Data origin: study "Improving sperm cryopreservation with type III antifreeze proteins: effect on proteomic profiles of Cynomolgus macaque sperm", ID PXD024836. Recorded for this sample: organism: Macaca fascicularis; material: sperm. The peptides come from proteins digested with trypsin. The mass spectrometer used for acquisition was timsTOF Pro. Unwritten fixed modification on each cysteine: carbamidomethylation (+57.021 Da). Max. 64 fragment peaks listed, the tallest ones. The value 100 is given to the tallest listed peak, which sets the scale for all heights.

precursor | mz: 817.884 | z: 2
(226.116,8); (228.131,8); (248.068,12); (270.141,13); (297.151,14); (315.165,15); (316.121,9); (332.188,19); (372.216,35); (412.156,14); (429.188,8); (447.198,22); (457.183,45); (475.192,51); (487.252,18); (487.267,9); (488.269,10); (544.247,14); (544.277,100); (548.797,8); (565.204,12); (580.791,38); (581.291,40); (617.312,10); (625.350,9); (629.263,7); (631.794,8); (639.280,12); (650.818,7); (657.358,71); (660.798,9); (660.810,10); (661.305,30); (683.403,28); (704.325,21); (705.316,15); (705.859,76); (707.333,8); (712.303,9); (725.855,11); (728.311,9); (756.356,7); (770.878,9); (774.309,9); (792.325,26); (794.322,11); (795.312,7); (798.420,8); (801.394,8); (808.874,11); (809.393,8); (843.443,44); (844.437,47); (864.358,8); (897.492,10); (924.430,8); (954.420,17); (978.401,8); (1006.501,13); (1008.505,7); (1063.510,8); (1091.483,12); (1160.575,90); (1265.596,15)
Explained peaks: 226.116: int(PGA), 228.131: b3, 248.068: int(SC), 297.151: b4-H2O, 315.165: b4, 447.198: a5, 457.183: b5-H2O, 475.192: b5, 487.267: y5, 544.277: y6, 580.791: y11++, 581.291: y11++ iso1, 629.263: b7, 657.358: y7, 660.810: y12++, 704.325: y13++, 774.309: b8-H2O, 792.325: b8, 808.874: precursor-H2O++, 843.443: y8, 978.401: b9, 1006.501: y9, 1063.510: y10, 1091.483: b10, 1160.575: y11
Top hit: GGLSCPGYWLGPGASR - 99%
Modifications: only the fixed ones
Matched intensity: 55%
Bonds covered: 9 of 15
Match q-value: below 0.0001
Neutral mass: 1633.753 Da
Residues the ladder does not order: G1-L3, P12-R16